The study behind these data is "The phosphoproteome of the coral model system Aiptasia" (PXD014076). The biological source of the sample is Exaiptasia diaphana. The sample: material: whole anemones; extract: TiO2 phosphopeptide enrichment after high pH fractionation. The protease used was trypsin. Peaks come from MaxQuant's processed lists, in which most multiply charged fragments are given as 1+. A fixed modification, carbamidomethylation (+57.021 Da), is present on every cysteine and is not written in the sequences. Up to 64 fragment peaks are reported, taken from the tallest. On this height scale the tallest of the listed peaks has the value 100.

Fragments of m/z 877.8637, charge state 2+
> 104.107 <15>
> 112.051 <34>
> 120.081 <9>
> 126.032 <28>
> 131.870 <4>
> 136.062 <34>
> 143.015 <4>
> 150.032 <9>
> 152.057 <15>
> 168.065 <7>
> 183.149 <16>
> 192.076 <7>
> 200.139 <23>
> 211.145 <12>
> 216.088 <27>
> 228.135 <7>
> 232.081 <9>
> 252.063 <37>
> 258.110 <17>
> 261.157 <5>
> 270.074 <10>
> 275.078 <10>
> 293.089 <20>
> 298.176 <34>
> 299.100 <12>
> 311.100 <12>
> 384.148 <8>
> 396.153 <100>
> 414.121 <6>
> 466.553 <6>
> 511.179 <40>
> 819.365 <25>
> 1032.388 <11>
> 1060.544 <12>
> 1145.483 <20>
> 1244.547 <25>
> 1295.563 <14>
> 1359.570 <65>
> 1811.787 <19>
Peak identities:
y2 299.100
y3 396.153
y4 511.179
b9 1032.388
b10 1145.483
b11 1244.547
b12 1359.570
y3-H3PO4 298.176
y7-H2O 819.365
internal PI-CO 183.149
internal NI-CO 200.139
internal PI 211.145
internal NI 228.135
Peptide candidates: {"M(+15.99)KDPDEEGNIVDPIS(+79.97)": "uncertain", "MKDP(+15.99)DEEGNIVDPIS(+79.97)": "outside chance"}
Observed mass: 1753.713 Da